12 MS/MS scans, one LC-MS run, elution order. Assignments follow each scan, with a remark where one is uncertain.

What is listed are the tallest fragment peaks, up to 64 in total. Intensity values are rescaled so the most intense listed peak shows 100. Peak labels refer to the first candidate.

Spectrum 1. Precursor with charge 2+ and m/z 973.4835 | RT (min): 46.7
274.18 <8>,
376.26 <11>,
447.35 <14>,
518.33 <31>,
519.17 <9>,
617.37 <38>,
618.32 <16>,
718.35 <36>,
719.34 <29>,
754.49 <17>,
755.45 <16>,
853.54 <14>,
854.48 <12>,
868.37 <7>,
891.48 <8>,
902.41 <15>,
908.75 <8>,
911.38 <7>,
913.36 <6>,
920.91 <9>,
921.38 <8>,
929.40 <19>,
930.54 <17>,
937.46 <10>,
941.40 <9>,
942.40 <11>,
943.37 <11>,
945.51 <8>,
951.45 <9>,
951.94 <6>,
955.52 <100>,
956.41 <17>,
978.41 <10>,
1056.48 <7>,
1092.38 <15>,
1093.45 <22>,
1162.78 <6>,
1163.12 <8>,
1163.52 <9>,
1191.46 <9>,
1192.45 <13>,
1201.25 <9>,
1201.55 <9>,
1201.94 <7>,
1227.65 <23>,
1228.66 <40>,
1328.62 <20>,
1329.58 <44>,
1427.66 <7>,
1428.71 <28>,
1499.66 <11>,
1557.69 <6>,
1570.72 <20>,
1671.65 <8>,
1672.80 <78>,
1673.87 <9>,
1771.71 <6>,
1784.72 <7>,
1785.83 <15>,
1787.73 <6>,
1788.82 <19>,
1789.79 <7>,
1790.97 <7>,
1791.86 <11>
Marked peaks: y2+ +VR (274.18), y6+ (718.35), y10+ (1092.38), y11+ +V (1191.46), y12+ +H (1328.62), b1+ +[+304.2071]-A (376.26), b2+ +A (447.35), b4+ +AV (617.37), b5+ +H (754.49), b6+ +V (853.54), b10+ (1227.65), b14+ (1671.65), y4+ or b3+ (518.33), b4+ 13C (618.32)
Putative IDs:
1. [+304.2071]-AAAVHVDSGDAEEDVR isolated at M+1 [99%]

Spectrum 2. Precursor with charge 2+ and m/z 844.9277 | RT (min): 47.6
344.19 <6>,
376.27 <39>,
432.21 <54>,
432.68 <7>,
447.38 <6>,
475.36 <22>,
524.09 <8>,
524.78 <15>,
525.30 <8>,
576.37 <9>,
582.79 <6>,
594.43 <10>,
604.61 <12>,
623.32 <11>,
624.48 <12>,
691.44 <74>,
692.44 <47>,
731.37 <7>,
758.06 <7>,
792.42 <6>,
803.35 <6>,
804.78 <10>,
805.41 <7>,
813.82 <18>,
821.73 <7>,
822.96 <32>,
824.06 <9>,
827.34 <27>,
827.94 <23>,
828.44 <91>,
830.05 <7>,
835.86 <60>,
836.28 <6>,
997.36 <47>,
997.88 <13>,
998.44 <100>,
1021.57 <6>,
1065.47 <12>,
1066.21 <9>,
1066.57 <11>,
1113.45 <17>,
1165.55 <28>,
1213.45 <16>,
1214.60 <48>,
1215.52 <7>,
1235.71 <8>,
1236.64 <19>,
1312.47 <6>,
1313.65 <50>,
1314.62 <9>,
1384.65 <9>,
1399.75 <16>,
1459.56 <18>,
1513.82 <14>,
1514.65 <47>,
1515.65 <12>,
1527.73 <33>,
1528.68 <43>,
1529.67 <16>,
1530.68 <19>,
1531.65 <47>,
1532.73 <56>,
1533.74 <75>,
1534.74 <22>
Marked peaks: y5+ (623.32), y9+ (997.36), y11+ +TD (1213.45), b1+ +[+304.2071]-A (376.27), b2+ +V (475.36), b3+ +T (576.37), b4+ +D (691.44), b8+ (1065.47), b10+ +VA (1235.71), b12+ +YD (1513.82), a2+ (447.38), precursor-H2O++ (835.86)
Putative IDs:
1. [+304.2071]-AVTDSGTEVAYDR isolated at M+1 [99%]

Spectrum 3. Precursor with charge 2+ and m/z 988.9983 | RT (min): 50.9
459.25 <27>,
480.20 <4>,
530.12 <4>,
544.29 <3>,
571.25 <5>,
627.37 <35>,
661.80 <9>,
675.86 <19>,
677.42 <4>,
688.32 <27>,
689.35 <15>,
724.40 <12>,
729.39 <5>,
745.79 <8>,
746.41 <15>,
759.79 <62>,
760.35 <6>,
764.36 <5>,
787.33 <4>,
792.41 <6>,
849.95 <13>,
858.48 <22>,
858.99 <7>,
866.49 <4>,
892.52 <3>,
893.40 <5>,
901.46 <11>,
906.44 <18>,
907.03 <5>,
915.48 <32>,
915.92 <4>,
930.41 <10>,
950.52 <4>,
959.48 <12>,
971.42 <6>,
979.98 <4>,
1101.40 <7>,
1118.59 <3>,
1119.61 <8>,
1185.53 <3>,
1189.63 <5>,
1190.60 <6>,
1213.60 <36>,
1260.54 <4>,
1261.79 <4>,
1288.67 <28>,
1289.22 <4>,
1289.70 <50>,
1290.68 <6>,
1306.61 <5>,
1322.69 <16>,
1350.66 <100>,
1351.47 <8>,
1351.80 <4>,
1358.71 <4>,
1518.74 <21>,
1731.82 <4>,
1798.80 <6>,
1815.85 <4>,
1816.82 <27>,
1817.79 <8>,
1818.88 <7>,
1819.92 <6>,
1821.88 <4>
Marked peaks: y6+ (688.32), y7+ +V (787.33), y8+ +A (858.48), b3+ +[+304.2071]-RTD (677.42), b4+ +D (792.41), b6+ +AS (950.52), b8+ +PA (1118.59), b9+ +A (1189.63), b10+ +V (1288.67), b15++ (930.41), b2-H2O+ (544.29), a4+ (764.36), y6+ 13C (689.35)
Putative IDs:
1. [+304.2071]-RTDDASPAAVPESEQV isolated at M+1 [70%]

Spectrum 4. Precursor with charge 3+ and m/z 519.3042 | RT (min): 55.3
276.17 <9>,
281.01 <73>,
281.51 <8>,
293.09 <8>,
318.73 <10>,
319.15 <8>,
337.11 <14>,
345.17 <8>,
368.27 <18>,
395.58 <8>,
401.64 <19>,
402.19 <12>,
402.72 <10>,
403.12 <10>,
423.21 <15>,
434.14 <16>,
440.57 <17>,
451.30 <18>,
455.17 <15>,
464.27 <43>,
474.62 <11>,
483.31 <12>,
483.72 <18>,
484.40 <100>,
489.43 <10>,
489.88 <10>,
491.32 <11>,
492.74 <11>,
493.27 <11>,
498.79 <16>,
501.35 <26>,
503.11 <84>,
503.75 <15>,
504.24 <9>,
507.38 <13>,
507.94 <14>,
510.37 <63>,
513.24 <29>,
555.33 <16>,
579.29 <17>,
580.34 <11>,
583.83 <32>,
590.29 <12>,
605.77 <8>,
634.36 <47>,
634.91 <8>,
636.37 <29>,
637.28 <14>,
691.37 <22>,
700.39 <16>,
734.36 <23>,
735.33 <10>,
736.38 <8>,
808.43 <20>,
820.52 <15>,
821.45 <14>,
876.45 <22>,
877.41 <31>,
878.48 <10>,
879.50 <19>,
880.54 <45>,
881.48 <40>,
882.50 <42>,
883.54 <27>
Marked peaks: y3+ +GIR (345.17), y5+ +PH (579.29), y6+ +G (636.37), y6++ (318.73), y7++ +V (368.27), y9++ +TE (483.31), b3+ +[+304.2071]-TLA (590.29), b4+ +T (691.37), b5+ +E (820.52), b9++ (605.77), b10++ +G (634.36), y4-H2O+ (464.27), b2-H2O+ (501.35), a2+ (491.32), precursor-H2O+++ (513.24), y6+ 13C (637.28)
Putative IDs:
1. [+304.2071]-TLATEVGPHGIR isolated at M+1 [98%]

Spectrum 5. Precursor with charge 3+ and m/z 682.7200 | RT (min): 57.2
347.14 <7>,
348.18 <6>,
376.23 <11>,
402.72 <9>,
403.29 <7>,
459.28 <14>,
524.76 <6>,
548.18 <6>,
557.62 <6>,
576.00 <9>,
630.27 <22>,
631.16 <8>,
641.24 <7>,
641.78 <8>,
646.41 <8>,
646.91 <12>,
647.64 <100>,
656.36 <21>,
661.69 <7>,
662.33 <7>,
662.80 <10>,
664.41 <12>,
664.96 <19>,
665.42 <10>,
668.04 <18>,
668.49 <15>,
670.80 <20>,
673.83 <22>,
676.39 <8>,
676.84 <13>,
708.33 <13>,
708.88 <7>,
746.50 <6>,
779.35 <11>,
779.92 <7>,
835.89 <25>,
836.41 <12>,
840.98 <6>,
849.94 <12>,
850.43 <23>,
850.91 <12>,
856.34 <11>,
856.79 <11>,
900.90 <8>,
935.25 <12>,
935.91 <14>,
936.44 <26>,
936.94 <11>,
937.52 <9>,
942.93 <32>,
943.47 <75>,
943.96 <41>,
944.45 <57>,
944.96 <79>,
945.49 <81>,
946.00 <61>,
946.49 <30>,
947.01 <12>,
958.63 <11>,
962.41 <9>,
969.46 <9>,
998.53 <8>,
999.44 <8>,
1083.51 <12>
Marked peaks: y3+ +TAR (347.14), y6+ +PGE (630.27), y16++ (779.35), y17++ +I (835.89), b1+ +[+304.2071]-A (376.23), b5+ (746.50), b12++ (708.33), b15++ +PGE (850.43), b17++ +TA (936.44), y10-NH3+ (998.53), b15-H2O++ (840.98), y4-NH3+ or b7++ (459.28), y6+ 13C (631.16)
Putative IDs:
1. [+304.2071]-AIGTVNGLATGRPGETAR isolated at M+1 [99%]

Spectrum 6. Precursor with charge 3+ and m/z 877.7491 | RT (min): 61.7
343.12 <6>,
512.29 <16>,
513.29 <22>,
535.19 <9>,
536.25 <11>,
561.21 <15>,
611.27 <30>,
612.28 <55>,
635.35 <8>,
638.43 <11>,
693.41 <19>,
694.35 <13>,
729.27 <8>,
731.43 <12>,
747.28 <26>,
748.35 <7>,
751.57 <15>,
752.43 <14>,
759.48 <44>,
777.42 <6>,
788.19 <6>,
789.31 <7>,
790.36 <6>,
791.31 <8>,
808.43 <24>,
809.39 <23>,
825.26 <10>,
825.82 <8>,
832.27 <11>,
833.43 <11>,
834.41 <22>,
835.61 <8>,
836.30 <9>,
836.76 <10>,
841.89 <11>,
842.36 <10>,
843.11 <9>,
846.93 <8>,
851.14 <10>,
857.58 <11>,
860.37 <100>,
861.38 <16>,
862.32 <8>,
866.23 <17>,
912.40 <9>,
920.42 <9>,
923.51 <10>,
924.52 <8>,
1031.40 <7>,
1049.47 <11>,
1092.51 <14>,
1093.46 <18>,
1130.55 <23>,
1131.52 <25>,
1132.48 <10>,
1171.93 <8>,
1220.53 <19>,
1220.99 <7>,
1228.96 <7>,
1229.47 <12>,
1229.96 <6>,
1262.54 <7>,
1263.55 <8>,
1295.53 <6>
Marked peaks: y8+ (920.42), y10+ +GD (1092.51), y12+ +GL (1262.54), y14++ +TE (747.28), b3+ +[+304.2071]-YVA (638.43), b4+ +I (751.57), b5+ +G (808.43), b6+ +D (923.51), b21++ (1228.96), y6-NH3+ (731.43), b13-H2O++ (789.31), b14-H2O++ (846.93)
Putative IDs:
1. [+304.2071]-YVAIGDSQTEGLGDGDESHGYR isolated at M+1 [75%]

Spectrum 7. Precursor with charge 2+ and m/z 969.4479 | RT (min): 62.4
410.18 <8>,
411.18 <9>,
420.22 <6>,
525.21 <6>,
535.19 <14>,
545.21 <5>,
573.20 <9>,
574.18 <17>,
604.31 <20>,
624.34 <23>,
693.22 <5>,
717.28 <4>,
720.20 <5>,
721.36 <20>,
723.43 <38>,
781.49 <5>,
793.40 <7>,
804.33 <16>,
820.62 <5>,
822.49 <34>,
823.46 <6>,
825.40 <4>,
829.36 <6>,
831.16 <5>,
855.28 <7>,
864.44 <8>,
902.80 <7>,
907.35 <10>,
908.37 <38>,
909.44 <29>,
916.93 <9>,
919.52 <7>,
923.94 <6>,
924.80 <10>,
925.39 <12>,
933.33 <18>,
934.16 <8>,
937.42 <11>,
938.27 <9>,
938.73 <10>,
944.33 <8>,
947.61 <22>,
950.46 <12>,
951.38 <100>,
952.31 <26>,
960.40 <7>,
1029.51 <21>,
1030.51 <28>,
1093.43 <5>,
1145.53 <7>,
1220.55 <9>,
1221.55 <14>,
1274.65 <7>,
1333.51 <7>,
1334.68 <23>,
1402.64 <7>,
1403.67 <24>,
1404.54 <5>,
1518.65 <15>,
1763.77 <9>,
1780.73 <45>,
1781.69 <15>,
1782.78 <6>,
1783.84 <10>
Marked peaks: y5+ (604.31), y6+ +L (717.28), y9+ +ALQ[+0.9840] (1030.51), y10+ +D (1145.53), y10++ (573.20), y11+ +E (1274.65), y12+ +E (1403.67), y13+ +D (1518.65), b1+ +[+304.2071]-D (420.22), b2+ +D (535.19), b4+ +EE (793.40), b5+ +D (908.37), b8+ +ALQ[+0.9840] (1221.55), b9+ +L (1334.68), b13+ (1763.77), y7-NH3+ (829.36), a6+ (951.38), precursor-H2O++ (960.40), y12+ 13C (1404.54)
Putative IDs:
1. [+304.2071]-DDEEDALQ[+0.9840]LPC[+57.0215]GDR [60%]

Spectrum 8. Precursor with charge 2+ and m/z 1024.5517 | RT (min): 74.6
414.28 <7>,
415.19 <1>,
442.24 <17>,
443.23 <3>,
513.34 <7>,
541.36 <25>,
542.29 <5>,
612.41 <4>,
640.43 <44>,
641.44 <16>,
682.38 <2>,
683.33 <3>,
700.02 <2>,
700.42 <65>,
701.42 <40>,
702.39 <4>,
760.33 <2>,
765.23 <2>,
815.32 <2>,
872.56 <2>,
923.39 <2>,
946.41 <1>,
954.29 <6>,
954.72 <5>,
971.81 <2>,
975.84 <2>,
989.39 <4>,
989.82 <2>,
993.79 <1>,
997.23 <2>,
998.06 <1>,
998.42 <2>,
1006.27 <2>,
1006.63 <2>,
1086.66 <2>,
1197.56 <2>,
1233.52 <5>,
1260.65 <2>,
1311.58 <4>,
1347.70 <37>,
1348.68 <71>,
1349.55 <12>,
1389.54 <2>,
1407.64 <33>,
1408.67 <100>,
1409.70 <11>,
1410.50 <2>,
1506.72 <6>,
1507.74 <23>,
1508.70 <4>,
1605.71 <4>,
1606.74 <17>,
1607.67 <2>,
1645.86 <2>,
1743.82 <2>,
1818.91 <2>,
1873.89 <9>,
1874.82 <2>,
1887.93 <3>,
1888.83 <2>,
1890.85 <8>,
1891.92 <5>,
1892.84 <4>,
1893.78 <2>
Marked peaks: y6+ (700.42), y13+ (1407.64), y14+ +V (1506.72), y15+ +V (1605.71), b1+ +[+304.2071]-H (442.24), b2+ +V (541.36), b3+ +V (640.43), b10+ (1347.70), y6-H2O+ (682.38), y6-NH3+ (683.33), a1+ (414.28), a2+ (513.34), a3+ (612.41), b1+ 13C (443.23), b2+ 13C (542.29), b3+ 13C (641.44)
Putative IDs:
1. [+304.2071]-HVVPGGAYFDPTVLDR isolated at M+1 [80%]

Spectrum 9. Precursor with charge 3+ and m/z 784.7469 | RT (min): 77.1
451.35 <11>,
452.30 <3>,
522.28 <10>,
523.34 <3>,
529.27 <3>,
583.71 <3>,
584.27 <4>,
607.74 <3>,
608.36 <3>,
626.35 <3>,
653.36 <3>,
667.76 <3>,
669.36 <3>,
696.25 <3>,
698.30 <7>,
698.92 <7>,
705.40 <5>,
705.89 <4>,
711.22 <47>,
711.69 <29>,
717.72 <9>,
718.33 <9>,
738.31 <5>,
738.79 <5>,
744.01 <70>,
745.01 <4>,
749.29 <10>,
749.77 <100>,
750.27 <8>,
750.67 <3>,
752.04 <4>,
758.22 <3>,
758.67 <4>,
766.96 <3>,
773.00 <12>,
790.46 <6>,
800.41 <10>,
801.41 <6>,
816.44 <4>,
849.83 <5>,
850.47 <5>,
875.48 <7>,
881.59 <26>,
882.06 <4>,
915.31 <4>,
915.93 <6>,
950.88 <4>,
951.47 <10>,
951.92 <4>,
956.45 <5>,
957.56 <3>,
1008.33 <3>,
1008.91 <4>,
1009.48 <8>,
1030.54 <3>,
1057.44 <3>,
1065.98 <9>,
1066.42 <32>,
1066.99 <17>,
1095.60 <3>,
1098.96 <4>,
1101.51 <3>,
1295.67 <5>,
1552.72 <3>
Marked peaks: y1+ +K[+304.2071] (451.35), y2+ +A (522.28), y3+ +M (653.36), y4+ +M[+15.9949] (800.41), y6+ +GV (956.45), y7+ +T (1057.44), b7+ (1095.60), b10++ +AQT (698.30), y5-H2O+ (881.59), b11-H2O++ (717.72), y2+ 13C (523.34), y4+ 13C (801.41), y6+ 13C (957.56)
Putative IDs:
1. [+304.2071]-FDLTNAEAQTGVM[+15.9949]MAK[+304.2071] isolated at M+1 [75%]
2. [+304.2071]-FDLTNAEAQTGVMM[+15.9949]AK[+304.2071] isolated at M+1 [10%]
Positional isomers that this scan does not fully resolve.

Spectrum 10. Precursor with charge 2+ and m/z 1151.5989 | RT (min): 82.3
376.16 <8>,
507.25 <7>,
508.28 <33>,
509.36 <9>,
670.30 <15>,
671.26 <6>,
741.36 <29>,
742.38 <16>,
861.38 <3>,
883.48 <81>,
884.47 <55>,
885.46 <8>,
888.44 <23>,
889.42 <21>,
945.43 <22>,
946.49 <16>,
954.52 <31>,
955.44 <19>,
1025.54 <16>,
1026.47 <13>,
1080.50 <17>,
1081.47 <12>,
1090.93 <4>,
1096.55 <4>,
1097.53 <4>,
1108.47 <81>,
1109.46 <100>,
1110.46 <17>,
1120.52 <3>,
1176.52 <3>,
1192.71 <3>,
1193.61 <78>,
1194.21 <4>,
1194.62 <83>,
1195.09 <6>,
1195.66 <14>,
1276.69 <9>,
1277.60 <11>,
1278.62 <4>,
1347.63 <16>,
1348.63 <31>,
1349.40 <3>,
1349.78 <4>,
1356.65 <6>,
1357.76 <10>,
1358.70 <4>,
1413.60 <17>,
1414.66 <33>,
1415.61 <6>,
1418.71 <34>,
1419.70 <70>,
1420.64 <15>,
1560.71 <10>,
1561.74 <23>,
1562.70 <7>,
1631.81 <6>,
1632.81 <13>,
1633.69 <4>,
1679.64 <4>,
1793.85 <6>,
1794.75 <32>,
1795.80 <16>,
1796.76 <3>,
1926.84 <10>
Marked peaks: y2+ +GK[+304.2071] (508.28), y5+ +PYD (883.48), y6+ +A (954.52), y7+ +A (1025.54), y8+ +A (1096.55), y9+ +P (1193.61), y10+ +Y (1356.65), y11+ +G (1413.60), y12+ +F (1560.71), y13+ +A (1631.81), y14+ +Y (1794.75), b1+ +[+304.2071]-A (376.16), b2+ +M (507.25), b3+ +Y (670.30), b4+ +A (741.36), b5+ +F (888.44), b6+ +G (945.43), b7+ +Y (1108.47), b9+ +PA (1276.69), b10+ +A (1347.63), b11+ +A (1418.71), b14+ +PYD (1793.85), y9-NH3+ (1176.52), a7+ (1080.50), y2+ 13C (509.36), b3+ 13C (671.26), b4+ 13C (742.38), y5+ 13C (884.47), b6+ 13C (946.49), y6+ 13C (955.44), y7+ 13C (1026.47), y14+ 13C (1795.80)
Putative IDs:
1. [+304.2071]-AMYAFGYPAAAPYDGK[+304.2071] isolated at M+1 [99%]

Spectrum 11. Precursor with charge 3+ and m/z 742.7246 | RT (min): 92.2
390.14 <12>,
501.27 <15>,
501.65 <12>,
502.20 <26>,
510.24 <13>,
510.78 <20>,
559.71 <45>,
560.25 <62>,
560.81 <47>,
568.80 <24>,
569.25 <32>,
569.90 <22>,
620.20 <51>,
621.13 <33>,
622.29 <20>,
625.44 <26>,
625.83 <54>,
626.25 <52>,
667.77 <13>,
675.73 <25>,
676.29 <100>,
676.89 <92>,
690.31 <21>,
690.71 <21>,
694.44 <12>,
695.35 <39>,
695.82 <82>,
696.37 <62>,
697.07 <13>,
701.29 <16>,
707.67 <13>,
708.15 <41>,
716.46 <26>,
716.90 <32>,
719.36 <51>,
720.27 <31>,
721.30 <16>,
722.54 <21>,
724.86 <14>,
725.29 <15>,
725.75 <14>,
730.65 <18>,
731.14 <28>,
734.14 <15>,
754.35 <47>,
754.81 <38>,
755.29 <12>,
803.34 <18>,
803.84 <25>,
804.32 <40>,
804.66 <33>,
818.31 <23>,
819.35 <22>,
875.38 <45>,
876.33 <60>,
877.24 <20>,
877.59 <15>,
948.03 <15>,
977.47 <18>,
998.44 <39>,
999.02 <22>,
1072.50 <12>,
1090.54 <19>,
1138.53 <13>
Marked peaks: y4+ (390.14), y6+ +DD (620.20), y7+ +V (719.36), y8+ +V (818.31), y9+ +G (875.38), b10++ (625.83), b11++ +T (676.29), b13++ +GV (754.35), b14++ +V (803.34), y7-H2O+ (701.29), b12-H2O++ (695.35), y7+ 13C (720.27)
Putative IDs:
1. [+304.2071]-GTADSITSVLTGVVDDGTGR isolated at M+1 [90%]

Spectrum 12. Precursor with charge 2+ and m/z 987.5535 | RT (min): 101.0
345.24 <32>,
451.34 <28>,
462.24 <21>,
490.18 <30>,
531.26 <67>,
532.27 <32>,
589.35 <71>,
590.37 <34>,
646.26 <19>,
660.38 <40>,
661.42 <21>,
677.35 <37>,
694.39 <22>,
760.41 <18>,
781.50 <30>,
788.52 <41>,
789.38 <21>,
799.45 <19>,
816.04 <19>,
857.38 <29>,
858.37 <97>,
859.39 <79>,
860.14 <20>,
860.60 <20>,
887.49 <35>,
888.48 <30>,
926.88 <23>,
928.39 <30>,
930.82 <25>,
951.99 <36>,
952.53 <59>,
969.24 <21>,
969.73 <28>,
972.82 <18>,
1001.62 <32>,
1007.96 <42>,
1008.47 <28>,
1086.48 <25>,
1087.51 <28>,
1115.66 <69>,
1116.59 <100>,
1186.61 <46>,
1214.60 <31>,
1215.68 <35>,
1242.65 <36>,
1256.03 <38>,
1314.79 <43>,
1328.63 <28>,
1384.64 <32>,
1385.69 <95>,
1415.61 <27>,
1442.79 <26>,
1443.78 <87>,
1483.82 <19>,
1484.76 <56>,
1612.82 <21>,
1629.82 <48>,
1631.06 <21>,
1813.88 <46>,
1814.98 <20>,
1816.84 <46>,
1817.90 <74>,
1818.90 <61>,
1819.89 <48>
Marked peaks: y3+ +AVR (345.24), y5+ +AD (531.26), y6+ +D (646.26), y8+ +VL (858.37), y10+ +LD (1086.48), y12+ +Q[+0.9840]V (1314.79), y13+ +A (1385.69), y14+ +V (1484.76), y16+ +GA (1612.82), b3+ +[+304.2071]-GGA (490.18), b4+ +V (589.35), b5+ +A (660.38), b6+ +Q[+0.9840] (789.38), b7+ +V (888.48), b8+ +L (1001.62), b9+ +D (1116.59), b10+ +V (1215.68), b11+ +L (1328.63), b12+ +D (1443.78), b14+ +AD (1629.82), a3+ (462.24), y5+ 13C (532.27), b4+ 13C (590.37), b5+ 13C (661.42)
Putative IDs:
1. [+304.2071]-GGAVAQ[+0.9840]VLDVLDADAVR [85%]

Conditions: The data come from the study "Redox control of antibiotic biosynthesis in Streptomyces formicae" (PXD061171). Sampled organism(s): Streptomyces formicae. Experimental condition: material: whole-cell biomass; medium: SFM agar; time: 5 days growth. Peptides were produced with trypsin as the protease. Setup: Orbitrap Eclipse, CID. Low-resolution MS/MS; allow 0.5 m/z on fragment masses.